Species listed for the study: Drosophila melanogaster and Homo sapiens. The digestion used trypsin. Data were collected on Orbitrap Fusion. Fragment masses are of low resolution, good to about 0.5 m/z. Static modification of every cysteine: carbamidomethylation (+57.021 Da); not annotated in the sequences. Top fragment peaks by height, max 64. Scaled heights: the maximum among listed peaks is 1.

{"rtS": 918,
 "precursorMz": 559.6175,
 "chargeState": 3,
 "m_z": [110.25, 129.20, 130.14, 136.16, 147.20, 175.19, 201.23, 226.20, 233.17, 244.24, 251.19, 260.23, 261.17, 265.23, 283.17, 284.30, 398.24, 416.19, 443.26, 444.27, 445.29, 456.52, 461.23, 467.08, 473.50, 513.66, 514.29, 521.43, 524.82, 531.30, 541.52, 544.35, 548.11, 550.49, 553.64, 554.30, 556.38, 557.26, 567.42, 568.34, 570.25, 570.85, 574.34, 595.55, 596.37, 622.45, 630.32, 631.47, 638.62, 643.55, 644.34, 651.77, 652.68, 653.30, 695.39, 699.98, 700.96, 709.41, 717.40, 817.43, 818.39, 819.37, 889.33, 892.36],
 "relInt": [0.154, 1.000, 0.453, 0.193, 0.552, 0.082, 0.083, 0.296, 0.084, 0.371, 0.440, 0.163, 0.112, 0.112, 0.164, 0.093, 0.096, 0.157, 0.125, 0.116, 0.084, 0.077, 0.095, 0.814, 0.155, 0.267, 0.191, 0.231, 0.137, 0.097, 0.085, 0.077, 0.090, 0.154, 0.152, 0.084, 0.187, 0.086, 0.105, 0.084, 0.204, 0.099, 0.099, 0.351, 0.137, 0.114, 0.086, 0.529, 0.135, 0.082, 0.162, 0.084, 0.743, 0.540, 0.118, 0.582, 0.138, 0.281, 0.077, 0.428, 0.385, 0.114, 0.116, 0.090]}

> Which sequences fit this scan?
DYHQRPYTENLLK (99%)

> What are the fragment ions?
[(129.20, "y1-H2O"), (467.08, "y11(3+)"), (652.68, "b10(2+)"), (699.98, "y11(2+)"), (147.20, "y1"), (631.47, "y10(2+)"), (251.19, "a2"), (244.24, "y4(2+)"), (595.55, "b9(2+)"), (709.41, "b11(2+)"), (136.16, "imm. Y"), (260.23, "y2"), (416.19, "b3"), (110.25, "imm. H"), (567.42, "y9(2+)"), (531.30, "b8(2+)"), (544.35, "b4"), (717.40, "y6")]